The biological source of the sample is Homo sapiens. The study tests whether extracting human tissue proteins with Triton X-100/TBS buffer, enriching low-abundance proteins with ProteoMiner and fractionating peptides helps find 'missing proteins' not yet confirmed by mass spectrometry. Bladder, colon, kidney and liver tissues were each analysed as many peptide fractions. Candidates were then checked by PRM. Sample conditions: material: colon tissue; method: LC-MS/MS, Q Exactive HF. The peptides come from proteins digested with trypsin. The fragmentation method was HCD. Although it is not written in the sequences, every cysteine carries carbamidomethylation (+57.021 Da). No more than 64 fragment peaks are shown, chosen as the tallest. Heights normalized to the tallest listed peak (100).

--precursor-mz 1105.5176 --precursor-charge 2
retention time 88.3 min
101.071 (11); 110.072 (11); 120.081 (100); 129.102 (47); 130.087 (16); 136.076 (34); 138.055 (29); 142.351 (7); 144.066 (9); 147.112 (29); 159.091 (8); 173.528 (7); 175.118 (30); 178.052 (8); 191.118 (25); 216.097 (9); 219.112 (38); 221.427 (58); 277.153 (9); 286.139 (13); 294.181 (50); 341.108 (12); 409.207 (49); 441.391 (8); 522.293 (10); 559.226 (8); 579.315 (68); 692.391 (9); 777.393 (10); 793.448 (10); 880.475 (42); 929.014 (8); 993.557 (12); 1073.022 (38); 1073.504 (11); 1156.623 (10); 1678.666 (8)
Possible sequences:
1) FAEDN[Deamidated]FNNTYISTIGIDFK	35%
2) FAEDNFN[Deamidated]NTYISTIGIDFK	30%
3) FAEDNFNN[Deamidated]TYISTIGIDFK	30%
Localization is not certain.
Measured neutral mass: 2209.021 Da
Ion assignments (best match):
101.071 (11) n/a; 110.072 (11) n/a; 120.081 (100) immonium F; 129.102 (47) y1-H2O; 130.087 (16) y1-NH3; 136.076 (34) immonium Y; 138.055 (29) n/a; 142.351 (7) n/a; 144.066 (9) n/a; 147.112 (29) y1; 159.091 (8) n/a; 173.528 (7) n/a; 175.118 (30) n/a; 178.052 (8) n/a; 191.118 (25) a2; 216.097 (9) internal NT; 219.112 (38) b2; 221.427 (58) n/a; 277.153 (9) y2-NH3; 286.139 (13) internal GID; 294.181 (50) y2; 341.108 (12) n/a; 409.207 (49) y3; 441.391 (8) n/a; 522.293 (10) y4; 559.226 (8) n/a; 579.315 (68) y5; 692.391 (9) y6; 777.393 (10) n/a; 793.448 (10) y7; 880.475 (42) y8; 929.014 (8) n/a; 993.557 (12) y9; 1073.022 (38) n/a; 1073.504 (11) n/a; 1156.623 (10) y10; 1678.666 (8) n/a